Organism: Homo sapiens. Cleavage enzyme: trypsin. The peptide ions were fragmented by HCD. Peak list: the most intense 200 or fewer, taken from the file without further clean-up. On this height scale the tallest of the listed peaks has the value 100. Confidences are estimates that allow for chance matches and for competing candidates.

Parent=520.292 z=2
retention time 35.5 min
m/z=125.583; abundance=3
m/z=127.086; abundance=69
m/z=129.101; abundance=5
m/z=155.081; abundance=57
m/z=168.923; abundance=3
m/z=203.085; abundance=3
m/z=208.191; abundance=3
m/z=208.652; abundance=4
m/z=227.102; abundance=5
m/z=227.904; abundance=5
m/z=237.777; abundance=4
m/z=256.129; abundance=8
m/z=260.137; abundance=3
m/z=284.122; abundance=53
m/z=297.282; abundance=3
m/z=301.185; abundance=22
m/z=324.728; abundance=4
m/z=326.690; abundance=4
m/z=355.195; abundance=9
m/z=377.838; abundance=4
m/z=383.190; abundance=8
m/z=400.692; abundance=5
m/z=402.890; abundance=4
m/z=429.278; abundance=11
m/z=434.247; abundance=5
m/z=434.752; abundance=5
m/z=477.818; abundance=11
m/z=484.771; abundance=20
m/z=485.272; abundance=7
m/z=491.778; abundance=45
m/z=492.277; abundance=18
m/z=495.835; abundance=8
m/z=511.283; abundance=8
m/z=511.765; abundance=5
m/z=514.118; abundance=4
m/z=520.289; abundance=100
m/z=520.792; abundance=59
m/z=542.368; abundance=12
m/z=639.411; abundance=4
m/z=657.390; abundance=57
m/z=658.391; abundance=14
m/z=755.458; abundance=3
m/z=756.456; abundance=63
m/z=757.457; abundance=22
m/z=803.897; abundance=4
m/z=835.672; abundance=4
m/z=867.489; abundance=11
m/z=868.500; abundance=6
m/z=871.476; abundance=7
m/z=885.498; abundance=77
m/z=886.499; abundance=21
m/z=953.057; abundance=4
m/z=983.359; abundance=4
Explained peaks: y3 +GPK at 301.185, y4 +K at 429.278, y5 +I at 542.368, y6 +D at 657.390, y7 +V at 756.456, y8 +E at 885.498, y9++ +P at 491.778, b2 +GP at 155.081, b3 +E at 284.122, b4 +V at 383.190, y1-H2O at 129.101, y8-H2O at 867.489, y8-H2O++ at 434.247, a2 at 127.086, a3 at 256.129, a4 at 355.195, prec-H2O++ at 511.283, prec++ at 520.289, PE internal at 227.102, y8-H2O++ iso1 at 434.752, y9++ iso1 at 492.277, prec++ iso1 at 520.792, y6 iso1 at 658.391, y7 iso1 at 757.457, y8-H2O iso1 at 868.500, y8 iso1 at 886.499
Possible sequences:
1. GPEVDIKGPK [70%]
2. GPQ(deam)VDIKGPK [20%]
The fragments do not clearly separate these candidates.
Neutral mass: 1038.569 Da